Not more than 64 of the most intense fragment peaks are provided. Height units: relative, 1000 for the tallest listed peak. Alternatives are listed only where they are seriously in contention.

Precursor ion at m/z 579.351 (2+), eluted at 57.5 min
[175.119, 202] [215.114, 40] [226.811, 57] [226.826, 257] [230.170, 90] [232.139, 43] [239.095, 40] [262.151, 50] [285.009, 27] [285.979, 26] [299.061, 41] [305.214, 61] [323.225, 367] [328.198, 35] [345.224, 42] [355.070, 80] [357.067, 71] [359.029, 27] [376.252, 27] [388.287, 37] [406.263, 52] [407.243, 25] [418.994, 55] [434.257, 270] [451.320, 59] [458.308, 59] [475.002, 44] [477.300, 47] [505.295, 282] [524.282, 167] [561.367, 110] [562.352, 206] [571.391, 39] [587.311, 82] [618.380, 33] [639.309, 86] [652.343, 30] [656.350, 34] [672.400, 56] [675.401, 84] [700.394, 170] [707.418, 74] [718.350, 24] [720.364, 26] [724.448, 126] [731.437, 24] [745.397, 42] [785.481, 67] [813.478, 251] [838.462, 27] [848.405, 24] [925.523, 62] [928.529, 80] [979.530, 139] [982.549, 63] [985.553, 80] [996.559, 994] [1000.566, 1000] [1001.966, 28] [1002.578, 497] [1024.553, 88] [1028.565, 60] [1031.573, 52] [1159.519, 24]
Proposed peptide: [+304.2071]-EH[+15.9949]ILLGR [fairly confident]
PTMs: a TMTpro tag on the N-terminus and oxidation on H2 | Chemical formula: C45[13C]7H89N13[15N]2O14 | Backbone bonds with an ion: 6 of 6 | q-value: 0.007 | Stretches of unproven order: none
Fragment annotation: y1 at 175.119, y2 at 232.139, y3 at 345.224, y4 at 458.308, y5 at 571.391, y6 at 724.448, b1 at 434.257, b2 at 587.311, b3 at 700.394, b4 at 813.478, b4 2+ at 407.243, y2-NH3 at 215.114, y3-NH3 at 328.198, y6-NH3 at 707.418, a1 at 406.263, a3 at 672.400, a4 at 785.481, whole tag at 305.214

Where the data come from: The digesting enzyme was trypsin. Data were collected on Orbitrap Fusion Lumos.